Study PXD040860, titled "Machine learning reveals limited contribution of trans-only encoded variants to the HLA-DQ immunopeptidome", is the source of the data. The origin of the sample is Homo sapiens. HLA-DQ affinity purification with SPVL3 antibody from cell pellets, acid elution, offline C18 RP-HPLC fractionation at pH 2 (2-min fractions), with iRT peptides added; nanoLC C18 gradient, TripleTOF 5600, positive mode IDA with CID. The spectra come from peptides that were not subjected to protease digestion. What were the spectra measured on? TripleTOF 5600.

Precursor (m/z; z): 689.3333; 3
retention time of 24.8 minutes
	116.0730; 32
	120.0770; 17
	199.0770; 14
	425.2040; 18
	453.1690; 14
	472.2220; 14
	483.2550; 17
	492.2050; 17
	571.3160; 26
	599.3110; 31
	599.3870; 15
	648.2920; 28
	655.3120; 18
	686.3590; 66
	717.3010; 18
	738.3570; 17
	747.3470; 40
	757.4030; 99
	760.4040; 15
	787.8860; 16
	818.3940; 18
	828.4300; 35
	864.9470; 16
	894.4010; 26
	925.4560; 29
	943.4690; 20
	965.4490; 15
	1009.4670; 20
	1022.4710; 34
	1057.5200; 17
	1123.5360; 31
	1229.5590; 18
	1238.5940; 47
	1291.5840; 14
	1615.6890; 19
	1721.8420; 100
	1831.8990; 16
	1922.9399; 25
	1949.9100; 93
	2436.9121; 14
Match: DTQFVRFDNDAASPRMVP
ID confidence: confident, 99%
PTMs: none
Elemental formula: C89H136N26O29S
Intensity explained: 53%
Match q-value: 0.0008
Protein: HLA class I histocompatibility antigen, alpha chain E (HLA-E, P13747)
Residues: 51-68
Order not shown by the fragments: D1-T2, R6-D8, P14-V17
Annotated peaks:
  116.0730 y1
  199.0770 b2-H2O
  472.2220 y9++
  492.2050 b4
  599.3110 y5
  655.3120 b11++
  686.3590 y6
  738.3570 y13++
  757.4030 y7
  787.8860 y14++
  828.4300 y8
  925.4560 y16++
  943.4690 y9
  1009.4670 b8
  1057.5200 y10
  1123.5360 b9
  1291.5840 b11-H2O
  1721.8420 y15
  1831.8990 y16-H2O